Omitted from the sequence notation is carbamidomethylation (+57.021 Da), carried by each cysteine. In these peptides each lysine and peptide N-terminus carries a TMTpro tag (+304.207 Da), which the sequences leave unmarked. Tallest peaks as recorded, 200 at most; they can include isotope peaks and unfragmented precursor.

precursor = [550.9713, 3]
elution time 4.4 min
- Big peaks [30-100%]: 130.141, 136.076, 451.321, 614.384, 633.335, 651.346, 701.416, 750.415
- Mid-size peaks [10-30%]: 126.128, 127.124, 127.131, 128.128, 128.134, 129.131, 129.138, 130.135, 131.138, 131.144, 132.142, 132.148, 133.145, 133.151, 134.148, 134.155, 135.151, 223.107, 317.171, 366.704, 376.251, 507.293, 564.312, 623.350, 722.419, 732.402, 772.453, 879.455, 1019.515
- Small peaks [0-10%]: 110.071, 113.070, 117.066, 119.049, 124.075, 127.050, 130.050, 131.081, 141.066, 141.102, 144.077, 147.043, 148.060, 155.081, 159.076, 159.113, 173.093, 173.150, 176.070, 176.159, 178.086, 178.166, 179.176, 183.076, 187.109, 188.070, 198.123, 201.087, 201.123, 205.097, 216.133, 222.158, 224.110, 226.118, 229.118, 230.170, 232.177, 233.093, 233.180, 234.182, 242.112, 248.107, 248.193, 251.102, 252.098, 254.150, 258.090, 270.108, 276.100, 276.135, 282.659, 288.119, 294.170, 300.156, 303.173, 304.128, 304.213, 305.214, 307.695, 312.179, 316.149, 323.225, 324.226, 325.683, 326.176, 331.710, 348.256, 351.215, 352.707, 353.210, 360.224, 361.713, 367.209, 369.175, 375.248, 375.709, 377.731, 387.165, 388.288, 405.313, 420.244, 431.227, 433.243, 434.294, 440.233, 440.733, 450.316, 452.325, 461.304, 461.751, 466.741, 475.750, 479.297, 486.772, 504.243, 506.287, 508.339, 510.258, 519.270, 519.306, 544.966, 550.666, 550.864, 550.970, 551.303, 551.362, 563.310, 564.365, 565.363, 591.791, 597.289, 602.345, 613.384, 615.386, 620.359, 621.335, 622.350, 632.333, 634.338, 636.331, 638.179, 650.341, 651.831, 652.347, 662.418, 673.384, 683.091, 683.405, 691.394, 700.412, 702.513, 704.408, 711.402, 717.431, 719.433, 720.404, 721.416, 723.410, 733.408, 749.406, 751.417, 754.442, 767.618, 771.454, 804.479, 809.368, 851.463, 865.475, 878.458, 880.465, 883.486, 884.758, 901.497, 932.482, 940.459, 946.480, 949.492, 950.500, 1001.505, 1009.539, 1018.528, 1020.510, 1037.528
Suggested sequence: AMGSVEASYK (prob. 0.99)
Mods: only the fixed ones | Explained intensity: 84% | Bond coverage: 9 of 9 | From protein: Isoform M1 of Pyruvate kinase PKM (PKM, P14618-2) | Protein positions: 413-422 | Taxon: Homo sapiens | Observed mass: 1649.892 Da | Residues the ladder does not order: none
Peak annotations:
651.35: b_4
451.32: y_1
633.34: b_4-H2O
136.08: immonium Y
750.42: b_5
614.38: y_2
701.42: y_3
130.14: reporter
564.31: b_3
376.25: b_1
132.15: reporter
128.13: reporter
129.13: reporter
134.15: reporter
879.46: b_6
129.14: reporter
130.14: reporter
223.11: internal SY-CO
134.16: reporter
131.14: reporter
507.29: b_2
132.14: reporter
133.15: reporter
128.13: reporter
126.13: reporter
127.13: reporter
133.15: reporter
131.14: reporter
623.35: a_4
127.12: reporter
772.45: y_4
1019.52: b_8-H2O
135.15: reporter
722.42: a_5
732.40: b_5-H2O
229.12: internal VE
183.08: internal EA-H2O
305.21: intact tag
550.97: parent^3
307.70: y_2^2
754.44: y_4-H2O
950.50: b_7
173.09: internal EA-CO
683.41: y_3-H2O
883.49: y_5-H2O
270.11: internal EAS-H2O
131.08: internal AS-CO
851.46: a_6
201.09: internal EA
159.08: internal AS
652.35: b_4 isotope
479.30: a_2
201.12: internal VE-CO
901.50: y_5
159.11: internal SV-CO
348.26: a_1
452.33: y_1 isotope
751.42: b_5 isotope
251.10: internal SY
551.30: parent^3 isotope
1037.53: b_8
187.11: internal SV
258.09: internal MGS-H2O
615.39: y_2 isotope
233.09: internal SY-H2O
634.34: b_4-H2O isotope
224.11: internal SY-CO isotope
141.07: internal AS-H2O
351.22: y_3^2
434.29: y_1-NH3
276.10: internal MGS
316.15: internal SVE
932.48: b_7-H2O
544.97: parent-H2O^3
288.12: internal EAS
1020.51: b_8-H2O isotope
880.47: b_6 isotope
733.41: b_5-H2O isotope
300.16: internal VEA

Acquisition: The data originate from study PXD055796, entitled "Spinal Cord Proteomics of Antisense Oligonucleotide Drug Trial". The material is from Homo sapiens. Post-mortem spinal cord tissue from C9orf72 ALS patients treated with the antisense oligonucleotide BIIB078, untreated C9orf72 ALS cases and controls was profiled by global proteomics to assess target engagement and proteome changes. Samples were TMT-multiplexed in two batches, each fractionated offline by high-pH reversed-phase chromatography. Sample conditions: run type: fraction series; material: spinal cord tissue; extract: high-pH reversed-phase peptide fraction; fraction: 87. The digesting enzyme was trypsin. Mass spectrometer Orbitrap Astral, fragmentation HCD.